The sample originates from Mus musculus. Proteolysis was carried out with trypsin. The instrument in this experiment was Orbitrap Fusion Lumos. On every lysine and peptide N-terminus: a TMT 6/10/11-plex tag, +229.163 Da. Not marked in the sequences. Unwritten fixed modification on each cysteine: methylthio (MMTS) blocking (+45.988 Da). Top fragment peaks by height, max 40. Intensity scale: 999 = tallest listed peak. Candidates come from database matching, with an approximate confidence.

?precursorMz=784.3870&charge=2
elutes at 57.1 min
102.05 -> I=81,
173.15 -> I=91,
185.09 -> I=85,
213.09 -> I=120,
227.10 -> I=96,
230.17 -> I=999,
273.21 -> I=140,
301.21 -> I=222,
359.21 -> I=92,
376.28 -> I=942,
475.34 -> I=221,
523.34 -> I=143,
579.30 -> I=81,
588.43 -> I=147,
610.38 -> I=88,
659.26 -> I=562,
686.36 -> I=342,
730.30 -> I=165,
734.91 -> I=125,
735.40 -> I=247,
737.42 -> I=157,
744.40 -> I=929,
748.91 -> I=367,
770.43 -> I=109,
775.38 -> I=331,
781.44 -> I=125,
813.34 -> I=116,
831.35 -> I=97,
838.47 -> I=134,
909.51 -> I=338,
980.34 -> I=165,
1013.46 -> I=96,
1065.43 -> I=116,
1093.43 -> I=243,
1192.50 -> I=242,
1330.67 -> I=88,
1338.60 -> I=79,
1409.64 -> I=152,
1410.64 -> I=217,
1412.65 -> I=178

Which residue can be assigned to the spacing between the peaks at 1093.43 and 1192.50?
The distance between the peaks is 99.07, which fits the residue mass of valine (V), 99.07.

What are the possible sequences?
1) AY[Phospho]DATCLVK, probability 0.99

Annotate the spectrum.
intact tag 230.17
y1 376.28
b3 659.26
y6 909.51
prec-H2O 2+ 775.38
prec-H3PO4 2+ 735.40
b7 1093.43
b8 1192.50
b1 301.21
y2 475.34
b6 980.34
b4 730.30
y4 737.42
y3 588.43
a1 273.21
y5 838.47
b5-H2O 813.34
a7 1065.43
b5 831.35

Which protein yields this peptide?
S-formylglutathione hydrolase (Esd, Q9R0P3), residues 201 to 209.

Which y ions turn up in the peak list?
y1, y2, y3, y4, y5 and y6.